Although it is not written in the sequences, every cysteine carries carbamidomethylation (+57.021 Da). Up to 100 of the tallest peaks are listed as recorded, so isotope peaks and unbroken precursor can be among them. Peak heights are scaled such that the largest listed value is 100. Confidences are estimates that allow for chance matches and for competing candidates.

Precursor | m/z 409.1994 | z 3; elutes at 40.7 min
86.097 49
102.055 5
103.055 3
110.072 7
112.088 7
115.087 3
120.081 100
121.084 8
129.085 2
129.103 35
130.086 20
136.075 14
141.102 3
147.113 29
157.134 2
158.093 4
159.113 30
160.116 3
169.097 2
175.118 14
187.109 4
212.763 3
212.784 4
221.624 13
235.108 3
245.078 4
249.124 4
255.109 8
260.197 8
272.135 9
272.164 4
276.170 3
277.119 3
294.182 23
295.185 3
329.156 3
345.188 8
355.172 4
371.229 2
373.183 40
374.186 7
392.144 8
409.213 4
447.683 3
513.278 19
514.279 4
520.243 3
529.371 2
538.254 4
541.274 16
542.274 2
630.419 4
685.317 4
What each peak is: 147.113 (y1 +K); 294.182 (y2 +F); 538.254 (y4 +ED); 685.317 (y5 +F); 272.135 (b2 +DR); 373.183 (b3 +T); 541.274 (b5 +PA); 129.103 (y1-H2O); 130.086 (y1-NH3); 276.170 (y2-H2O); 520.243 (y4-H2O); 255.109 (b2-NH3); 355.172 (b3-H2O); 345.188 (a3); 513.278 (a5); 141.102 (internal PA-CO); 169.097 (internal PA); 245.078 (internal ED); 249.124 (internal FE-CO); 277.119 (internal FE); 392.144 (internal FED); 102.055 (E immonium); 112.088 (R-NH3 immonium); 120.081 (F immonium); 121.084 (F immonium isotope); 295.185 (y2 isotope); 374.186 (b3 isotope); 514.279 (a5 isotope); 542.274 (b5 isotope)
Possible sequences:
#1 DRTPAFEDFK - 0.99
Molecular formula: C55H80N14O18; Monoisotopic mass: 1224.5775 Da; Matched intensity: 67%; Protein match: Microcin C transport system substrate-binding protein (SAMN04488557_0467, A0A1I7MVP6); Neutral mass: 1224.576 Da; Order not fixed by the main ion series: D1-R2, P4-A5, E7-D8

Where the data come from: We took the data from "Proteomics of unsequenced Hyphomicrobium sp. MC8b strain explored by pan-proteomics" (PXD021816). Organism(s): Hyphomicrobium sp. MC8b. Recorded for this sample: strain: MC8b; material: cells; medium: mineral minimal medium; time: exponential phase; genome: PRJEB40967. The protease here was trypsin. Source instrument: Q Exactive HF.